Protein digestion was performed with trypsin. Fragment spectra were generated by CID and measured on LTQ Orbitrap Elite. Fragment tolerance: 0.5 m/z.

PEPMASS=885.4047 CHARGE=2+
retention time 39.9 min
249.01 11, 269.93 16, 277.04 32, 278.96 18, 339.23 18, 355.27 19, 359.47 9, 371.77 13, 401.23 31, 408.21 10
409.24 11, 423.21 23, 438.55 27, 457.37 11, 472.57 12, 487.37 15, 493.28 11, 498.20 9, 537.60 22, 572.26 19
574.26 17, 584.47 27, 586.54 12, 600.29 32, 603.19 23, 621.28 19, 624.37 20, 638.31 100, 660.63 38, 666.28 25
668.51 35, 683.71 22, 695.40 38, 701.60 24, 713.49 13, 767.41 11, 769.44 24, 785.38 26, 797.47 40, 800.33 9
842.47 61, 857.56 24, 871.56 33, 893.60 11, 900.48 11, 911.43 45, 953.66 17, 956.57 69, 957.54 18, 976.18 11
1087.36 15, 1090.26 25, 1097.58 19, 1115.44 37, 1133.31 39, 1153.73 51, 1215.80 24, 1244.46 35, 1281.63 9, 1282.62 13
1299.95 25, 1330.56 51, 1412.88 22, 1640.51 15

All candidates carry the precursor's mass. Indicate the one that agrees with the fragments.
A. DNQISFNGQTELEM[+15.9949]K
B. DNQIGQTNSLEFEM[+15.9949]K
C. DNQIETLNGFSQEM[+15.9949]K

It's C: DNQIETLNGFSQEM[+15.9949]K. b and y ions matched in the spectrum: 3 for A, 4 for B and 9 for C.

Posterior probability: 0.99
Peak assignments:
ion	m/z
y3	423.21
a5	572.26
b5	600.29
y5-17	621.28
y5	638.31
y6-18	767.41
y6	785.38
y7	842.47
a8	900.48
b8-17	911.43
y8	956.57
y8 M+1	957.54
y11-18	1281.63
y11-17	1282.62
y12	1412.88